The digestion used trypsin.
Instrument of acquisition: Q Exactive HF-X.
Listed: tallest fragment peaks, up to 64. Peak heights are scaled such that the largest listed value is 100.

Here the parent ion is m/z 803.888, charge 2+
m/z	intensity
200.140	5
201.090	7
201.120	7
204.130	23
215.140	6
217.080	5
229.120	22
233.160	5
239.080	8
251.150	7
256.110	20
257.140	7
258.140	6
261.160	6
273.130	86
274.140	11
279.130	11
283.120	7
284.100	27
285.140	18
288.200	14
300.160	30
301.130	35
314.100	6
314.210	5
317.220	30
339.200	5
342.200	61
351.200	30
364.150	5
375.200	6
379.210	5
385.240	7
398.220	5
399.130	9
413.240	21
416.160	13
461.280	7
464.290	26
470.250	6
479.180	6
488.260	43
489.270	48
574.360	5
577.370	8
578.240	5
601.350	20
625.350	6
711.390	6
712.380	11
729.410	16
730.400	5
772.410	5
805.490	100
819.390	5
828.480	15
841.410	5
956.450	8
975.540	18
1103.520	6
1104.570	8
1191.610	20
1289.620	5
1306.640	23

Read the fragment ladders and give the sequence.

Converting the precursor at m/z 803.888 (2+) to neutral mass gives 1605.761 Da.

Reading from the C-terminal end, the y series starts at water plus a proton (19.018):
y 351.200: +332.182 = a gap, left open
y 488.260: +137.060 = H
y 601.350: +113.090 = L/I
y 729.410: +128.060 = Q
y 828.480: +99.070 = V
y 975.540: +147.060 = F
y 1104.570: +129.030 = E
y 1191.610: +87.040 = S
y 1306.640: +115.030 = D
Remaining mass between the last y ion and MH+: 300.13 = a gap consistent with H + Y, or N + W

From the N-terminus, the b series, with one proton (1.007) as its origin:
b2 301.130: +300.123 = a gap consistent with H + Y, or N + W
b3 416.160: +115.030 = D

That gives [gap 300.123]DSEFVQLH[gap 332.182]; these steps do not settle the rest. Read L as L or I.

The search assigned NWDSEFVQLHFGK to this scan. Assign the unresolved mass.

- NW: calculated 300.122, observed 300.123
- FGK: calculated 332.185, observed 332.182
The whole peptide comes to 1605.758 Da, against 1605.761 measured.

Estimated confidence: high, 99%
Ions assigned: 273.130 [a2], 283.120 [b2-H2O], 284.100 [b2-NH3], 301.130 [b2], 351.200 [y3], 364.150 [int. SEF], 375.200 [int. FVQ], 379.210 [int. QLH], 398.220 [int. LHF], 399.130 [b3-NH3], 416.160 [b3], 470.250 [y4-H2O], 479.180 [int. DSEF], 488.260 [y4], 601.350 [y5], 712.380 [y6-NH3], 729.410 [y6], 828.480 [y7], 975.540 [y8], 1104.570 [y9], 1191.610 [y10], 1289.620 [y11-NH3], 1306.640 [y11]